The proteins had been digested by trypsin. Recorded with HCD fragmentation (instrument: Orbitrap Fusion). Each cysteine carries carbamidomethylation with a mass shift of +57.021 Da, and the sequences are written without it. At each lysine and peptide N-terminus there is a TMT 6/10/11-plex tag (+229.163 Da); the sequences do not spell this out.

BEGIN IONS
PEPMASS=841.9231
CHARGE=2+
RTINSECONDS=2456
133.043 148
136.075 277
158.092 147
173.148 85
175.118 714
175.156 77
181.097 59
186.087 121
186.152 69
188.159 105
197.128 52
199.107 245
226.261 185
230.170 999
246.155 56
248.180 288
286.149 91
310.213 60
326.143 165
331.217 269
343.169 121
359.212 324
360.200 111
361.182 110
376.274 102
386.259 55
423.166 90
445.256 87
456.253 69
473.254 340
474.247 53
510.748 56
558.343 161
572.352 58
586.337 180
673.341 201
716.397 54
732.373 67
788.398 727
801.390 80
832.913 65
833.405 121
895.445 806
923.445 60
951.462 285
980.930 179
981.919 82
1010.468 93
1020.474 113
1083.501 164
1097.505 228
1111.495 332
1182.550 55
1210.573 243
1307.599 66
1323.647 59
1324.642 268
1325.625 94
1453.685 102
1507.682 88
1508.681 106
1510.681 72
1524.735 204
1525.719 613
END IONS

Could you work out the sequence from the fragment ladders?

Neutral mass 1681.832 Da (precursor m/z 841.9231, 2+).

y-ion series, C-terminus onward, starting at 19.018 (water plus a proton):
y1 175.118: +156.100 = R
y3 360.200: +185.082 = a mass that would fit A + N, or G + Q
y5 572.352: +212.152 = a mass that would fit L/I + V
y6 732.373: +160.021 = C(+57.02)
y7 895.445: +163.072 = Y
y8 1010.468: +115.023 = D
y9 1097.505: +87.037 = S
y11 1324.642: +227.137 = a mass that would fit A + R, or L/I + N, or Q + V
Gap from the last y ion to MH+: 358.20 = E with the terminal +229.16

b series, N-terminal residue first, counted from a proton (1.007):
b1 359.212: +358.205 = E with the terminal +229.16
b2 473.254: +114.042 = N
b3 586.337: +113.083 = L/I
b5 788.398: +202.061 = a mass that would fit A + M, or D + S
b6 951.462: +163.064 = Y
b7 1111.495: +160.033 = C(+57.02)
b8 1210.573: +99.078 = V
b9 1323.647: +113.074 = L/I
Last b ion to whole peptide (MH+, less water): 341.18 = a gap, left open

Together the steps give ENLSDYCVL[185.082 Da]R, with each open stretch written as its mass. Each L may be isoleucine.

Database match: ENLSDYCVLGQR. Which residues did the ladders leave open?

GQ weighs 185.080, for the gap of 185.082.
Total: 1681.830 Da calculated, 1681.832 Da from the precursor.

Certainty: 99%
Peak identities: 175.12 -> y1+, 360.20 -> y3+, 572.35 -> y5+, 732.37 -> y6+, 895.45 -> y7+, 1010.47 -> y8+, 1097.51 -> y9+, 1324.64 -> y11+, 359.21 -> b1+, 473.25 -> b2+, 586.34 -> b3+, 788.40 -> b5+, 951.46 -> b6+, 1111.50 -> b7+, 1210.57 -> b8+, 1323.65 -> b9+, 158.09 -> y1-NH3+, 286.15 -> y2-NH3+, 343.17 -> y3-NH3+, 456.25 -> y4-NH3+, 1307.60 -> y11-NH3+, 331.22 -> a1+, 445.26 -> a2+, 558.34 -> a3+, 1083.50 -> a7+, 832.91 -> prec-H2O++, 833.41 -> prec-NH3++, 186.09 -> int GQ, 423.17 -> int YCV, 133.04 -> imm. C(cam), 136.08 -> imm. Y, 230.17 -> tag ion